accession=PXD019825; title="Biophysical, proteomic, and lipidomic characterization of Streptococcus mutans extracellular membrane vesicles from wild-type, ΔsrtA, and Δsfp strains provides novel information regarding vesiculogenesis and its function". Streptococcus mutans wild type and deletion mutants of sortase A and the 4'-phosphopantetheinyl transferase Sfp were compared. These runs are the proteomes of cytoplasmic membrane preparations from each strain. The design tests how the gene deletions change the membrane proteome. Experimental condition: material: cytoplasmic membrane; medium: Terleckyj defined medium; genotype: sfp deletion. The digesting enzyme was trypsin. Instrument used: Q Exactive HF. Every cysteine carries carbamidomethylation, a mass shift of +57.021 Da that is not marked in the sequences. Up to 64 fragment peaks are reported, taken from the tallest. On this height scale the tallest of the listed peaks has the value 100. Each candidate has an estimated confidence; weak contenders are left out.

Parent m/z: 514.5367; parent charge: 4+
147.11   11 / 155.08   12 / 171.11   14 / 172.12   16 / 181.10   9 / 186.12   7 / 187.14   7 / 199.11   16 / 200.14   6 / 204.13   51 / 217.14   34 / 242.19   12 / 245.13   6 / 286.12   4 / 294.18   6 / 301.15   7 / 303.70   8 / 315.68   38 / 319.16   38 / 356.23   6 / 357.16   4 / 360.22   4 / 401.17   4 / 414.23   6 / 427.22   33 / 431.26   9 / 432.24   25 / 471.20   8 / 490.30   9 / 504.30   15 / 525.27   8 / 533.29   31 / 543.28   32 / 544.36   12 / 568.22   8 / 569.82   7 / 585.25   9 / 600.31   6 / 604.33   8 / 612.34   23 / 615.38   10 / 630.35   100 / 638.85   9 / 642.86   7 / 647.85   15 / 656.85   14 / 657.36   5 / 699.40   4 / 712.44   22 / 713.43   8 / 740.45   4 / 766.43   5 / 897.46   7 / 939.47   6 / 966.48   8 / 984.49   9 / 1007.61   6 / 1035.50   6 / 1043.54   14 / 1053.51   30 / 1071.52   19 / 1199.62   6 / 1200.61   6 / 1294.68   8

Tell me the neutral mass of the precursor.
2054.118 Da = 4 × (m/z − 1.00728).

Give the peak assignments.
147.11: y1
204.13: y2
319.16: y3
432.24: y4
533.29: y5
630.35: y6
315.68: y6^2
242.19: b2
356.23: b3
740.45: b6
1007.61: b9
504.30: b9^2
569.82: b10^2
656.85: b12^2
186.12: y2-H2O
301.15: y3-H2O
414.23: y4-H2O
612.34: y6-H2O
1200.61: y12-H2O
604.33: b11-H2O^2
1294.68: b12-H2O
647.85: b12-H2O^2
155.08: internal PG
171.11: internal GL
181.10: internal PT-H2O
199.11: internal PT
217.14: internal LM-CO
245.13: internal LM
427.22: internal PTID

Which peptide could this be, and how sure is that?
* IKNIDRPGLMSSLPTIDGK (0.99)

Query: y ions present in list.
y1, y2, y3, y4, y5 and y6.

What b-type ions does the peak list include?
b2, b3, b6, b9, b10 and b12.

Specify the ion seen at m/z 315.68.
The identity of the m/z 315.68 peak is y6^2: the last 6 residues (PTIDGK), charge 2+.